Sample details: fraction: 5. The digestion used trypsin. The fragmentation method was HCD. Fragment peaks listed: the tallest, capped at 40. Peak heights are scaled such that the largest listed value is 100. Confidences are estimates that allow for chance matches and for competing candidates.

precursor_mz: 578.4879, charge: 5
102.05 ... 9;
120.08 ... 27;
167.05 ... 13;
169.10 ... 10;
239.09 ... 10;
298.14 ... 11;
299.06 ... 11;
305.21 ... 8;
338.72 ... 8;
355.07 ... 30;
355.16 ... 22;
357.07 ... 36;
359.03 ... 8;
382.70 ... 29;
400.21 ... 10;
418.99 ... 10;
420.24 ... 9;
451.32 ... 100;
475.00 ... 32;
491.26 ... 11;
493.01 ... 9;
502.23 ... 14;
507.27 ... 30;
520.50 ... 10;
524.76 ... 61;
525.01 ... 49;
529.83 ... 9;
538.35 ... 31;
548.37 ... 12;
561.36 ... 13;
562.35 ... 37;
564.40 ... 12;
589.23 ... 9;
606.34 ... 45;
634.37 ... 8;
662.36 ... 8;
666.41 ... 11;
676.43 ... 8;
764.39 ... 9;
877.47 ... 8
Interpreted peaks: 102.05 = immonium E | 120.08 = immonium F | 298.14 = internal PAE | 305.21 = cleaved tag | 355.16 = internal PAAD | 420.24 = b1+ | 451.32 = y1+ | 502.23 = internal PAADF | 507.27 = b2+ | 538.35 = y2+ | 589.23 = internal PAS(ph)PGV | 606.34 = b3+ | 666.41 = y3+
Hits:
1. (tmtpro)-DSVPAS(ph)PGVPAADFPAETEQSK(tmtpro), probability 85%
2. something unlisted, probability 15%
Modifications: a TMTpro tag on the N-terminus, phosphorylation on S6 and a TMTpro tag on K22
Calculated mass: 2887.4138 Da
Precursor error: -3.7 ppm
Cleavages seen: 6 of 21
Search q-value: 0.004
Measured neutral mass: 2887.403 Da
Residues the ladder does not order: P4-E19